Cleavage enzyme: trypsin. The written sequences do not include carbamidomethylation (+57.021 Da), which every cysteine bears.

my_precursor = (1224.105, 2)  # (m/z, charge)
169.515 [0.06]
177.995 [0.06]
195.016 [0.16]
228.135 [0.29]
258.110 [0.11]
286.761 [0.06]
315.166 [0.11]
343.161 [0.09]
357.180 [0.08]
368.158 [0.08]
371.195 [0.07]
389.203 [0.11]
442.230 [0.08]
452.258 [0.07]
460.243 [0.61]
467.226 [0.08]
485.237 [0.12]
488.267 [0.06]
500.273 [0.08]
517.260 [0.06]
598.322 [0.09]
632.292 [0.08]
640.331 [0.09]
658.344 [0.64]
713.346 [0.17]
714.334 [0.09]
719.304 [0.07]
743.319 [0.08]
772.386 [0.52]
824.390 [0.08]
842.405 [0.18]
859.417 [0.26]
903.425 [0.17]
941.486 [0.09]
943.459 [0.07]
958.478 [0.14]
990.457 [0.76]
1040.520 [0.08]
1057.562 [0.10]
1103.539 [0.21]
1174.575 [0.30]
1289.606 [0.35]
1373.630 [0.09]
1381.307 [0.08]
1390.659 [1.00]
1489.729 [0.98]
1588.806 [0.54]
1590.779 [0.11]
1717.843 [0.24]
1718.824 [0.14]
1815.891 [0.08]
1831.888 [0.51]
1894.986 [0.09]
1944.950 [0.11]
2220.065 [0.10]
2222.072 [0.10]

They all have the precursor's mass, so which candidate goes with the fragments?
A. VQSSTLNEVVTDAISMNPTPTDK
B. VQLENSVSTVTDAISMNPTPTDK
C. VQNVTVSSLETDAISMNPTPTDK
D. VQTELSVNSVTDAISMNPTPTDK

(A)

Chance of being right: 99%
Peaks accounted for: b2 = 228.135; b3 = 315.166; int. NEV = 343.161; int. LNE = 357.180; int. SSTL = 389.203; y4-H2O = 442.230; y4 = 460.243; b5-H2O = 485.237; b6-H2O = 598.322; y6-H2O = 640.331; y6 = 658.344; b7-NH3 = 713.346; y7 = 772.386; b8-NH3 = 842.405; b8 = 859.417; y8 = 903.425; b9 = 958.478; y9 = 990.457; b10-NH3 = 1040.520; b10 = 1057.562; y10 = 1103.539; y11 = 1174.575; y12 = 1289.606; y13-NH3 = 1373.630; y13 = 1390.659; y14 = 1489.729; y15 = 1588.806; y16 = 1717.843; y17 = 1831.888; y18 = 1944.950; y21 = 2220.065